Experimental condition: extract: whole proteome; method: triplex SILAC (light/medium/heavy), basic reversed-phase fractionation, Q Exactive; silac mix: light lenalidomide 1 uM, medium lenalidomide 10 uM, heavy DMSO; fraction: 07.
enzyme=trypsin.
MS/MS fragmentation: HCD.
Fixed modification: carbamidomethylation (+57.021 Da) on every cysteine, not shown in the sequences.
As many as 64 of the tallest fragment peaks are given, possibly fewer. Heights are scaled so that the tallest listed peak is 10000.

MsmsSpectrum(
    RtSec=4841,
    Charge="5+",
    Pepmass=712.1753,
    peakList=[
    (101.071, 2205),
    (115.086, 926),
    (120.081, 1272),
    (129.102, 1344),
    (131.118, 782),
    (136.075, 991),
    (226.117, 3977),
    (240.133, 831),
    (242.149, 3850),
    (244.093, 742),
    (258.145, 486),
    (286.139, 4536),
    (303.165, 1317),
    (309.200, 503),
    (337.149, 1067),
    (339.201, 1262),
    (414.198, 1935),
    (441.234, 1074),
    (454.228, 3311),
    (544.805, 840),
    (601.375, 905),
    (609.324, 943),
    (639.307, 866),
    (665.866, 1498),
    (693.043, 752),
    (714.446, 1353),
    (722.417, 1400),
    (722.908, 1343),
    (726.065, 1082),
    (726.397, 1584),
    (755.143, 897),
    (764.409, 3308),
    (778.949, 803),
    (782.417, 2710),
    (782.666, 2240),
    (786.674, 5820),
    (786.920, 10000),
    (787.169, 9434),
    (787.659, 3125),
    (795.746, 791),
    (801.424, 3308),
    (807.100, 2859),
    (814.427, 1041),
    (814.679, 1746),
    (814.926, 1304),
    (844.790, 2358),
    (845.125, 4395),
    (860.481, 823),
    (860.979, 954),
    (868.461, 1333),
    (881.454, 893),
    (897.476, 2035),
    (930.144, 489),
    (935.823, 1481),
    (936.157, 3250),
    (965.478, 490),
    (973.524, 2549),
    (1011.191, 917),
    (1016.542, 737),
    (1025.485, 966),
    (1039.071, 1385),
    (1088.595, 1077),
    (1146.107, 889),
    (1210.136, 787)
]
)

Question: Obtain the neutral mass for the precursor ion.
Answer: Computed: 3555.840 Da. Method: (m/z − 1.00728) × 5.

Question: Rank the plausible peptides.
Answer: GDIQPQLDSALQDVNDKYLLLEETEKQAVRK
Reliability: secure, 99%
Also possible: none close

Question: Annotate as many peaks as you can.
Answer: 101.071 = Imm-Q, 129.102 = y1-H2O, 136.075 = Imm-Y, 258.145 = a3, 286.139 = b3, 339.201 = int IQP, 414.198 = b4, 454.228 = int DIQP, 544.805 = y9²⁺, 601.375 = y5, 609.324 = y10²⁺, 639.307 = b6, 665.866 = y11²⁺, 693.043 = y17³⁺, 722.417 = y12²⁺, 726.065 = y18³⁺, 726.397 = y18³⁺+i, 764.409 = y19³⁺, 778.949 = y13²⁺, 807.100 = y20³⁺, 844.790 = y21³⁺, 845.125 = y21³⁺+i, 860.481 = y14²⁺, 860.979 = y14²⁺+i, 868.461 = y22³⁺, 897.476 = y23³⁺, 935.823 = y24³⁺, 936.157 = y24³⁺+i, 973.524 = y25³⁺, 1025.485 = b10, 1039.071 = y17²⁺, 1088.595 = y9, 1146.107 = y19²⁺, 1210.136 = y20²⁺

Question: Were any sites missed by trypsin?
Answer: 3 missed, following K17, K26 and R30.